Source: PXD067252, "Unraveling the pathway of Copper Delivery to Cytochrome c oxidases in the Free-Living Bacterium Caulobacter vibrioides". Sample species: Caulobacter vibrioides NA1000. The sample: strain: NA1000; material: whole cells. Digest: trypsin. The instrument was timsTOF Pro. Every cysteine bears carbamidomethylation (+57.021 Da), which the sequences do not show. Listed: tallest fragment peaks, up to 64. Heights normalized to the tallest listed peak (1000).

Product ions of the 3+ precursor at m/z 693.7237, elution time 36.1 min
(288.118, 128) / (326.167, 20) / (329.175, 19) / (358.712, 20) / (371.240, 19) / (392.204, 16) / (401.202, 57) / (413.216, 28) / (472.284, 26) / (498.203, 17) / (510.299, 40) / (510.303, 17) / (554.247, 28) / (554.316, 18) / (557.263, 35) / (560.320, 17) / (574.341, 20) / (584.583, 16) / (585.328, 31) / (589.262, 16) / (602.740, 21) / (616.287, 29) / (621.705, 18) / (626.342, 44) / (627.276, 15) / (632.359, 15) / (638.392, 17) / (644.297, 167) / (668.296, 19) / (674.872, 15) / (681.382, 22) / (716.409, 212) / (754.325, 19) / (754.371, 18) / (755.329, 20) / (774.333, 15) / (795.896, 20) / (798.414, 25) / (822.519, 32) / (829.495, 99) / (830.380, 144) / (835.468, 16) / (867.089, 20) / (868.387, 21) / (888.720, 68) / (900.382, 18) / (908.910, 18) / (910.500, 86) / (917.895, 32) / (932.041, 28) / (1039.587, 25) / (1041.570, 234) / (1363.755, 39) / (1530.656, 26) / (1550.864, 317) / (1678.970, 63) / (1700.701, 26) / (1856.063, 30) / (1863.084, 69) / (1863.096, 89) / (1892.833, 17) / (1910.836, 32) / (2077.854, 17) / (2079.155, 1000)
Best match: SEALKPGGGIKPDLPFTPVR
Match confidence: 0.99
Modified residues: none
Chemical formula: C95H155N25O27
Monoisotopic mass: 2078.1524 Da
Error: -1.5 ppm
Intensity explained: 64%
Backbone bonds with an ion: 11 of 19
Protein match: Molybdenum cofactor biosynthesis protein B (moaB, A0A0H3C3L0)
Protein's organism: Caulobacter vibrioides
Measured neutral mass: 2078.149 Da
Residues whose order the peaks leave open: S1-E2, G7-I10, P12-D13, P15-F16, P18-R20
Peak annotations:
- b3, 288.118
- y6++, 358.712
- y3, 371.240
- b4, 401.202
- y4, 472.284
- internal PGGGIK, 510.303
- y10++, 585.328
- b6, 626.342
- y6, 716.409
- y7, 829.495
- b10, 910.500
- y18++, 932.041
- y9, 1041.570
- b14, 1363.755
- y15, 1550.864
- y16, 1678.970
- y18, 1863.084
- parent, 2079.155